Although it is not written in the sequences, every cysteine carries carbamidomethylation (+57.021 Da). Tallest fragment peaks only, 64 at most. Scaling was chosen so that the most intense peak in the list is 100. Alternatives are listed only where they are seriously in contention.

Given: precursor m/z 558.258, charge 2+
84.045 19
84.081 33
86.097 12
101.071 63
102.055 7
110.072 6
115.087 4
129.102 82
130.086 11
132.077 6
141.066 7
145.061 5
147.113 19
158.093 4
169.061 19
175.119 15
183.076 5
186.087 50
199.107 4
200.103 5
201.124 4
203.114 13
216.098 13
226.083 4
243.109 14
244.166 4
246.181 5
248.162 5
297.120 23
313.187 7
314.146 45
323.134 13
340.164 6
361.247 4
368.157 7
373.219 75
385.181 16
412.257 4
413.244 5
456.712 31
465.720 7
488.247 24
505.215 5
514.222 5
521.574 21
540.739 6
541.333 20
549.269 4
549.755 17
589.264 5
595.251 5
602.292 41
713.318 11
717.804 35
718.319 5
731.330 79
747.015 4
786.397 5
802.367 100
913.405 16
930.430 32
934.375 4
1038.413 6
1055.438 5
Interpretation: ANQAENDPTR
Probability correct: 0.99
Other possibilities: n/a
Theoretical neutral mass: 1114.5003 Da; Explained intensity: 63%; Source protein: Nuclear receptor corepressor 1 (NCOR1, O75376); Taxon: Homo sapiens; Precursor neutral mass: 1114.501 Da; Residues the ladder does not order: A1-N2, P8-T9
Peak labels: 175.119 is y1 +R, 373.219 is y3 +PT, 488.247 is y4 +D, 602.292 is y5 +N, 731.330 is y6 +E, 802.367 is y7 +A, 930.430 is y8 +Q, 465.720 is y8++, 186.087 is b2 +AN, 314.146 is b3 +Q, 385.181 is b4 +A, 514.222 is b5 +E, 713.318 is y6-H2O, 913.405 is y8-NH3, 456.712 is y8-H2O++, 169.061 is b2-NH3, 297.120 is b3-NH3, 368.157 is b4-NH3, 158.093 is a2, 199.107 is internal PT, 200.103 is internal QA, 243.109 is internal NQ, 84.045 is E-H2O immonium, 101.071 is Q immonium, 102.055 is E immonium

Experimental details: Material from Homo sapiens was analysed. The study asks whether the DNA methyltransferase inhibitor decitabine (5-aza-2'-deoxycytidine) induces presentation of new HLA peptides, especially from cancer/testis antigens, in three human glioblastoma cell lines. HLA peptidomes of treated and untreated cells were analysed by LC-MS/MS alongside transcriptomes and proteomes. The sample: material: glioblastoma cell line cells. Tandem mass spectra were obtained by HCD.